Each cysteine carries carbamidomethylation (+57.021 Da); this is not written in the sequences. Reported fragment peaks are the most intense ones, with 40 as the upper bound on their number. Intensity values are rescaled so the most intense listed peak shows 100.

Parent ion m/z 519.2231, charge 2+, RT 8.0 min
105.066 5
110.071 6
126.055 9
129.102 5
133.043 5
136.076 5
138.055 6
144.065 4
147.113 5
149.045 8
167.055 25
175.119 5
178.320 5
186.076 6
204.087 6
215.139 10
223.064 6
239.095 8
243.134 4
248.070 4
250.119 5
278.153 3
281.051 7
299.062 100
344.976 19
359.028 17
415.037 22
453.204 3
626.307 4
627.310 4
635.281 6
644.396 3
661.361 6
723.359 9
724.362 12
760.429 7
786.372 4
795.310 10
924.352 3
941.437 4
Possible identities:
  LECGANDMK (fairly confident)
Mods: only the fixed ones
Formula: C40H68N12O16S2
Calculated mass: 1036.4318 Da
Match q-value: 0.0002
Protein match: Uromodulin (UMOD, P07911)
Residues: 333-341
Taxon: Homo sapiens
Order not fixed by the main ion series: G4-D7
Fragment matches:
105.066 5 unassigned
110.071 6 unassigned
126.055 9 unassigned
129.102 5 y1-H2O
133.043 5 imm. C(cam)
136.076 5 unassigned
138.055 6 unassigned
144.065 4 unassigned
147.113 5 y1
149.045 8 unassigned
167.055 25 unassigned
175.119 5 unassigned
178.320 5 unassigned
186.076 6 unassigned
204.087 6 unassigned
215.139 10 a2
223.064 6 unassigned
239.095 8 unassigned
243.134 4 b2
248.070 4 unassigned
250.119 5 unassigned
278.153 3 y2
281.051 7 unassigned
299.062 100 unassigned
344.976 19 unassigned
359.028 17 unassigned
415.037 22 unassigned
453.204 3 unassigned
626.307 4 unassigned
627.310 4 unassigned
635.281 6 y6
644.396 3 unassigned
661.361 6 unassigned
723.359 9 unassigned
724.362 12 unassigned
760.429 7 unassigned
786.372 4 unassigned
795.310 10 y7
924.352 3 y8
941.437 4 unassigned

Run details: The sample analysed here came from Homo sapiens. Sample conditions: method: Orbitrap Fusion Lumos, trypsin digest, EThcD. The proteins were cleaved with trypsin. Fragmentation by HCD.